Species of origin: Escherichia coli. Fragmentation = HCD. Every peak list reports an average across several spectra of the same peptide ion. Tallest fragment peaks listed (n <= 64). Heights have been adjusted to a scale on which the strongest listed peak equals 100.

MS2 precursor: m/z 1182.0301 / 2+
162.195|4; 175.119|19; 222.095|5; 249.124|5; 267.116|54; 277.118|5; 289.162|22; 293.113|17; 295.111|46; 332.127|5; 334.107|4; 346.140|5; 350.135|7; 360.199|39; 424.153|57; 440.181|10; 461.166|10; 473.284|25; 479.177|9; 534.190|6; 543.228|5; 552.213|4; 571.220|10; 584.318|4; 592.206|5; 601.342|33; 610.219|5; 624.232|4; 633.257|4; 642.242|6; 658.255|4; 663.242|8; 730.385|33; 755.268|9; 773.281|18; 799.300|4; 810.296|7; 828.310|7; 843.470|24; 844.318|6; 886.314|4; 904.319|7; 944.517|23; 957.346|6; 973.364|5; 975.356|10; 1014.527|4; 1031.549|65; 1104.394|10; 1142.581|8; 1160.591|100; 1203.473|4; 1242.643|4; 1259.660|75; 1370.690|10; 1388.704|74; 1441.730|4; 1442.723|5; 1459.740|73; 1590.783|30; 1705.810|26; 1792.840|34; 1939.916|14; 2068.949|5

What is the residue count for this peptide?
The peptide has 20 residues.

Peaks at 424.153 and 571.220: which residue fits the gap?
The step is 147.067; phenylalanine (F) has residue mass 147.068 and matches it.

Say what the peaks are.
175.12 -> y1 +R | 289.16 -> y2 +N | 360.20 -> y3 +A | 473.28 -> y4 +L | 601.34 -> y5 +Q | 730.39 -> y6 +E | 843.47 -> y7 +L | 944.52 -> y8 +T | 1031.55 -> y9 +S | 1160.59 -> y10 +E | 1259.66 -> y11 +V | 1388.70 -> y12 +E | 1459.74 -> y13 +A | 1590.78 -> y14 +M | 1705.81 -> y15 +D | 1792.84 -> y16 +S | 1939.92 -> y17 +F | 2068.95 -> y18 +E | 295.11 -> b2 +MY | 424.15 -> b3 +E | 571.22 -> b4 +F | 658.26 -> b5 +S | 773.28 -> b6 +D | 904.32 -> b7 +M | 975.36 -> b8 +A | 1104.39 -> b9 +E | 1203.47 -> b10 +V | 584.32 -> y5-NH3 | 1014.53 -> y9-NH3 | 1142.58 -> y10-H2O | 1242.64 -> y11-NH3 | 1370.69 -> y12-H2O | 1441.73 -> y13-H2O | 1442.72 -> y13-NH3 | 755.27 -> b6-H2O | 886.31 -> b7-H2O | 957.35 -> b8-H2O | 267.12 -> a2 | 543.23 -> a4 | 249.12 -> internal-EF-CO | 277.12 -> internal-EF | 293.11 -> internal-YE | 332.13 -> internal-MAE | 334.11 -> internal-SDM | 350.14 -> internal-FSD | 440.18 -> internal-YEF | 479.18 -> internal-EFSD

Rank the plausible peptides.
  MYEFSDMAEVESTLEQLANR	almost certain, 99%

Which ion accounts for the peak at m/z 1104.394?
At m/z 1104.394: b9, corresponding to the first 9 residues (MYEFSDMAE), charge 1+.

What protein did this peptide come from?
UPF0502 protein YceH (yceH, P29217), residues 124 to 143.

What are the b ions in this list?
b2, b3, b4, b5, b6, b7, b8, b9 and b10.